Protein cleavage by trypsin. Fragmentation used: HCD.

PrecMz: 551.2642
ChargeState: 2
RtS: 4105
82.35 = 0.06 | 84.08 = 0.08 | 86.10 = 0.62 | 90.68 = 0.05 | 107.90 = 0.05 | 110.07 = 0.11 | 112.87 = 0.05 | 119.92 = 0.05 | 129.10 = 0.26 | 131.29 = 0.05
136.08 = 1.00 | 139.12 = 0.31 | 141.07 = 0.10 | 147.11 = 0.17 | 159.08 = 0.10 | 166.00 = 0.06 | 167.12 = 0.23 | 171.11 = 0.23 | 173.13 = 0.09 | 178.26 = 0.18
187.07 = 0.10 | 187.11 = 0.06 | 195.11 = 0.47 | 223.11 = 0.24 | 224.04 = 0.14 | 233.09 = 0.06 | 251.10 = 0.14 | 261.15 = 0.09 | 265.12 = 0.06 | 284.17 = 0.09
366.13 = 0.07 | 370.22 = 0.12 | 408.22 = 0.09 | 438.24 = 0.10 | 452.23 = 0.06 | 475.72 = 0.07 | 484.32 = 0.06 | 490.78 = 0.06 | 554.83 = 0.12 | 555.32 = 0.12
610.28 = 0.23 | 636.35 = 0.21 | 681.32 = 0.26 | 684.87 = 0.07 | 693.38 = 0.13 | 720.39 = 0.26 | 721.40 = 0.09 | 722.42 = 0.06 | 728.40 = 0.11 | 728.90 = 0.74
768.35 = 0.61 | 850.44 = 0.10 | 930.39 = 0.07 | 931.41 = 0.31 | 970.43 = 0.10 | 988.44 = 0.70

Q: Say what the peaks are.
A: y1 +K = 147.11 | y2 +N = 261.15 | y3 +F = 408.22 | y5 +SD = 610.28 | y6 +A = 681.32 | y7 +S = 768.35 | y8 +Y = 931.41 | y9 +G = 988.44 | b2 +IG = 171.11 | y1-H2O = 129.10 | y9-H2O = 970.43 | internal-SA-H2O = 141.07 | internal-SA = 159.08 | internal-YS-CO = 223.11 | internal-YS-H2O = 233.09 | internal-YS = 251.10 | imm(K-NH3) = 84.08 | imm(L/I) = 86.10 | imm(Y) = 136.08

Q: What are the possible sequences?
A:
- IGYSASDFNK 0.99

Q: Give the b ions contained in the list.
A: b2.

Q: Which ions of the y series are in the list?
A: y1, y2, y3, y5, y6, y7, y8 and y9.